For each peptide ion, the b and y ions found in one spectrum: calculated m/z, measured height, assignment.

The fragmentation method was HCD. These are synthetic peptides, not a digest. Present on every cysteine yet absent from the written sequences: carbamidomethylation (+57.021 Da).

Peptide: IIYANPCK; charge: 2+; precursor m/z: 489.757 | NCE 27
pico 752.3396 intens. 100.00 <y6>
pico 227.1754 intens. 24.90 <b2>
pico 404.1962 intens. 17.79 <y3>
pico 589.2762 intens. 12.56 <y5>
pico 865.4236 intens. 11.83 <y7>
pico 518.2391 intens. 7.71 <y4>
pico 147.1128 intens. 4.85 <y1>
pico 376.6734 intens. 3.63 <y6++>
pico 390.2387 intens. 2.70 <b3>
pico 461.2758 intens. 1.64 <b4>
pico 433.2155 intens. 1.56 <y7++>
pico 307.1435 intens. 1.46 <y2>

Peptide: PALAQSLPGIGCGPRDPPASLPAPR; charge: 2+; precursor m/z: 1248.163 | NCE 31
pico 905.5203 intens. 100.00 <y9>
pico 1590.8057 intens. 44.02 <b16>
pico 440.2616 intens. 2.85 <y4>
pico 907.9702 intens. 2.55 <y18++>
pico 481.2769 intens. 2.04 <b5>
pico 272.1717 intens. 1.44 <y2>
pico 282.1812 intens. 1.43 <b3>
pico 568.3090 intens. 1.38 <b6>
pico 175.1190 intens. 1.34 <y1>
pico 681.3930 intens. 1.18 <b7>
pico 353.2183 intens. 0.99 <b4>
pico 553.3456 intens. 0.92 <y5>
pico 640.3777 intens. 0.87 <y6>
pico 1814.9330 intens. 0.81 <y18>
pico 1008.0282 intens. 0.79 <y20++>
pico 1199.6366 intens. 0.75 <y24++>
pico 1475.7787 intens. 0.73 <b15>
pico 948.5513 intens. 0.67 <b10>
pico 169.0972 intens. 0.63 <b2>

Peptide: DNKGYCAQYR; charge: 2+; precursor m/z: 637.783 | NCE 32
pico 917.3934 intens. 100.00 <y7>
pico 523.2478 intens. 34.72 <y8++>
pico 697.3086 intens. 28.30 <y5>
pico 860.3719 intens. 27.59 <y6>
pico 580.2693 intens. 17.91 <y9++>
pico 537.2780 intens. 11.47 <y4>
pico 415.1936 intens. 7.43 <b4>
pico 175.1190 intens. 7.33 <y1>
pico 1045.4884 intens. 6.56 <y8>
pico 230.0771 intens. 5.70 <b2>
pico 466.2408 intens. 4.79 <y3>
pico 338.1823 intens. 4.74 <y2>
pico 578.2569 intens. 3.25 <b5>
pico 358.1721 intens. 2.49 <b3>
pico 738.2875 intens. 0.93 <b6>
pico 809.3246 intens. 0.65 <b7>
pico 937.3832 intens. 0.63 <b8>
pico 430.6896 intens. 0.53 <y6++>
pico 1100.4465 intens. 0.45 <b9>
pico 469.1953 intens. 0.35 <b8++>

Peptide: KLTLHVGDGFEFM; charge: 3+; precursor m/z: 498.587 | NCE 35
pico 150.0583 intens. 100.00 <y1>
pico 297.1267 intens. 16.72 <y2>
pico 599.3168 intens. 13.76 <b11++>
pico 534.7955 intens. 11.30 <b10++>
pico 461.2613 intens. 10.77 <b9++>
pico 593.3770 intens. 3.72 <b5>
pico 1068.5836 intens. 3.58 <b10>
pico 1197.6262 intens. 3.36 <b11>
pico 692.4454 intens. 3.25 <b6>
pico 242.1863 intens. 3.20 <b2>
pico 921.5153 intens. 3.15 <b9>
pico 432.7505 intens. 2.32 <b8++>
pico 864.4938 intens. 1.23 <b8>
pico 672.8510 intens. 1.19 <b12++>
pico 456.3181 intens. 1.05 <b4>
pico 297.1921 intens. 1.03 <b5++>
pico 343.2340 intens. 0.95 <b3>
pico 749.4669 intens. 0.56 <b7>
pico 375.2371 intens. 0.50 <b7++>
pico 346.7263 intens. 0.33 <b6++>

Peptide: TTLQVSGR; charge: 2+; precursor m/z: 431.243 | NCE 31
pico 659.3835 intens. 100.00 <y6>
pico 546.2994 intens. 99.51 <y5>
pico 418.2408 intens. 85.45 <y4>
pico 203.1026 intens. 38.99 <b2>
pico 319.1725 intens. 36.47 <y3>
pico 760.4312 intens. 10.16 <y7>
pico 330.1954 intens. 7.48 <y6++>
pico 232.1404 intens. 5.56 <y2>
pico 444.2453 intens. 5.38 <b4>
pico 273.6534 intens. 5.15 <y5++>
pico 316.1867 intens. 2.92 <b3>
pico 380.7192 intens. 2.44 <y7++>

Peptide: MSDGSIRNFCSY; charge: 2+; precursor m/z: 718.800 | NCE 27
pico 269.1132 intens. 100.00 <y2>
pico 1218.5208 intens. 46.36 <y10>
pico 219.0798 intens. 46.00 <b2>
pico 182.0812 intens. 43.60 <y1>
pico 1168.4874 intens. 42.68 <b10>
pico 1008.4567 intens. 41.72 <b9>
pico 1305.5529 intens. 37.92 <y11>
pico 429.1439 intens. 37.67 <y3>
pico 846.3563 intens. 35.45 <y6>
pico 1103.4939 intens. 29.20 <y9>
pico 959.4404 intens. 19.65 <y7>
pico 747.3454 intens. 15.88 <b7>
pico 334.1067 intens. 15.77 <b3>
pico 861.3883 intens. 15.20 <b8>
pico 584.7473 intens. 13.15 <b10++>
pico 1046.4724 intens. 12.65 <y8>
pico 504.7320 intens. 12.26 <b9++>
pico 1255.5194 intens. 10.84 <b11>
pico 628.2634 intens. 9.00 <b11++>
pico 391.1282 intens. 7.14 <b4>
pico 478.1602 intens. 6.96 <b5>
pico 653.2800 intens. 5.68 <y11++>
pico 591.2443 intens. 2.64 <b6>
pico 431.1978 intens. 2.59 <b8++>
pico 690.2552 intens. 2.02 <y5>
pico 609.7640 intens. 1.84 <y10++>
pico 552.2505 intens. 1.16 <y9++>

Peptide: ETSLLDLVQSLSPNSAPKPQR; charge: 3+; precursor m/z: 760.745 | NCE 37
pico 994.5428 intens. 100.00 <y9>
pico 625.3780 intens. 68.46 <y5>
pico 1081.5748 intens. 65.87 <y10>
pico 400.2303 intens. 48.93 <y3>
pico 497.7751 intens. 42.77 <y9++>
pico 1281.6909 intens. 32.45 <y12>
pico 1409.7495 intens. 20.43 <y13>
pico 318.1296 intens. 17.93 <b3>
pico 541.2911 intens. 17.92 <y10++>
pico 1194.6589 intens. 16.75 <y11>
pico 783.4471 intens. 16.21 <y7>
pico 175.1190 intens. 14.71 <y1>
pico 705.3784 intens. 13.76 <y13++>
pico 897.4901 intens. 12.49 <y8>
pico 754.9126 intens. 10.66 <y14++>
pico 231.0975 intens. 8.86 <b2>
pico 431.2137 intens. 6.64 <b4>
pico 868.9681 intens. 5.40 <y16++>
pico 1508.8180 intens. 5.07 <y14>
pico 597.8331 intens. 4.11 <y11++>
pico 392.2272 intens. 3.80 <y7++>
pico 659.3246 intens. 3.60 <b6>
pico 449.2487 intens. 3.04 <y8++>
pico 313.1927 intens. 2.99 <y5++>
pico 544.2977 intens. 2.61 <b5>

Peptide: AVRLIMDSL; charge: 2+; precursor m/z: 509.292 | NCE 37
pico 132.1019 intens. 100.00 <y1>
pico 799.4495 intens. 46.48 <b7>
pico 553.3820 intens. 20.46 <b5>
pico 219.1339 intens. 13.32 <y2>
pico 327.2139 intens. 12.57 <b3>
pico 684.4225 intens. 11.22 <b6>
pico 440.2980 intens. 10.37 <b4>
pico 886.4815 intens. 9.28 <b8>
pico 171.1128 intens. 3.96 <b2>
pico 847.4706 intens. 2.19 <y7>

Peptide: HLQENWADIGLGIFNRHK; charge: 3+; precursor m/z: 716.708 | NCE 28
pico 949.4870 intens. 100.00 <y16++>
pico 994.4377 intens. 81.69 <b8>
pico 251.1503 intens. 74.27 <b2>
pico 147.1128 intens. 64.60 <y1>
pico 701.3842 intens. 56.98 <y5>
pico 1041.5952 intens. 47.09 <y9>
pico 1006.0291 intens. 43.92 <y17++>
pico 577.8433 intens. 40.19 <y10++>
pico 885.4577 intens. 36.87 <y15++>
pico 808.3737 intens. 32.57 <b6>
pico 984.5737 intens. 31.57 <y8>
pico 1154.6793 intens. 24.95 <y10>
pico 622.2944 intens. 24.34 <b5>
pico 670.8753 intens. 22.22 <y12++>
pico 814.4683 intens. 21.70 <y6>
pico 521.3013 intens. 15.47 <y9++>

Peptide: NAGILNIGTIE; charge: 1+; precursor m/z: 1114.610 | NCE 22
pico 696.4039 intens. 100.00 <b7>
pico 583.3198 intens. 36.16 <b6>
pico 646.3406 intens. 35.82 <y6>
pico 967.5571 intens. 32.25 <b10>
pico 759.4247 intens. 19.18 <y7>
pico 854.4730 intens. 18.84 <b9>
pico 356.1928 intens. 16.08 <b4>
pico 469.2769 intens. 13.98 <b5>
pico 532.2977 intens. 11.34 <y5>
pico 753.4254 intens. 10.29 <b8>
pico 929.5302 intens. 5.73 <y9>
pico 243.1088 intens. 4.17 <b3>
pico 419.2137 intens. 3.77 <y4>
pico 1000.5673 intens. 2.09 <y10>
pico 872.5088 intens. 1.31 <y8>
pico 186.0873 intens. 1.24 <b2>
pico 362.1922 intens. 1.11 <y3>
pico 261.1445 intens. 0.84 <y2>
pico 148.0604 intens. 0.11 <y1>

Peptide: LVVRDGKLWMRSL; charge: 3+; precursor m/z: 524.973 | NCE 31
pico 692.3549 intens. 100.00 <y5>
pico 680.8795 intens. 72.41 <y11++>
pico 506.2755 intens. 53.86 <y4>
pico 768.4727 intens. 50.68 <b7>
pico 730.4138 intens. 47.71 <y12++>
pico 441.2820 intens. 41.28 <b8++>
pico 805.4389 intens. 40.21 <y6>
pico 583.3562 intens. 28.44 <b5>
pico 495.7813 intens. 22.52 <y8++>
pico 213.1598 intens. 18.51 <b2>
pico 132.1019 intens. 15.88 <y1>
pico 403.2231 intens. 9.53 <y6++>
pico 346.6811 intens. 6.32 <y5++>
pico 384.7400 intens. 6.32 <b7++>
pico 375.2350 intens. 6.26 <y3>
pico 881.5567 intens. 6.19 <b8>
pico 534.3217 intens. 5.19 <b9++>
pico 631.3453 intens. 4.49 <y10++>
pico 553.2948 intens. 3.31 <y9++>
pico 721.4084 intens. 2.88 <b12++>
pico 640.3777 intens. 2.85 <b6>